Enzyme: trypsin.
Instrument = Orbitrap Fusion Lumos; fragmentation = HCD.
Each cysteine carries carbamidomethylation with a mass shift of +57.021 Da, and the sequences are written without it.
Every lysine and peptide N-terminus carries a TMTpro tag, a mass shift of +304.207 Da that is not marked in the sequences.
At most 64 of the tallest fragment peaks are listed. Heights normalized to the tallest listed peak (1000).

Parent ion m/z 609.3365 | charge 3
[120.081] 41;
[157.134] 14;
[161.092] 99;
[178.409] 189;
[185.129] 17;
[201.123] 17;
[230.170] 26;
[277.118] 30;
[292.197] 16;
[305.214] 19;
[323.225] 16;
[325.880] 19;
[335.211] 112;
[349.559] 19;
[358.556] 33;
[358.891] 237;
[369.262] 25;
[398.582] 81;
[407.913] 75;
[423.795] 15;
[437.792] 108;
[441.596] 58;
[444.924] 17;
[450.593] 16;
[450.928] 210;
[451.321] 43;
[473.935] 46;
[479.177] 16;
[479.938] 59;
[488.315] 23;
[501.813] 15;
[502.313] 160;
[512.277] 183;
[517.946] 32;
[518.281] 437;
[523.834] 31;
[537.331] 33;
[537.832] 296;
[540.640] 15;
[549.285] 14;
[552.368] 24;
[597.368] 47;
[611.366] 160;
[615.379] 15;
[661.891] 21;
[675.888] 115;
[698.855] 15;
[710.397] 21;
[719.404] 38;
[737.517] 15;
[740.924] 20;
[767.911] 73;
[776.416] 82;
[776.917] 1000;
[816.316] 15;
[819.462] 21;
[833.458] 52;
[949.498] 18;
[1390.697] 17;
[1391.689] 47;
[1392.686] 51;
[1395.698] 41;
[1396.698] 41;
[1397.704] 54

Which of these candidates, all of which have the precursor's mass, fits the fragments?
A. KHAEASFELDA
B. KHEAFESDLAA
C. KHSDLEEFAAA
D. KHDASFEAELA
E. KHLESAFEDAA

B.

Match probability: 0.99
Peak labels: 161.092 y2, 737.517 b1, 369.262 b1 2+, 437.792 b2 2+, 502.313 b3 2+, 537.832 b4 2+, 611.366 b5 2+, 675.888 b6 2+, 719.404 b7 2+, 776.917 b8 2+, 833.458 b9 2+, 710.397 b7-H2O 2+, 767.911 b8-H2O 2+, 157.134 LA-CO internal, 185.129 LA internal, 277.118 FE internal, 479.177 FESD internal, 120.081 imm. F, 305.214 cleaved tag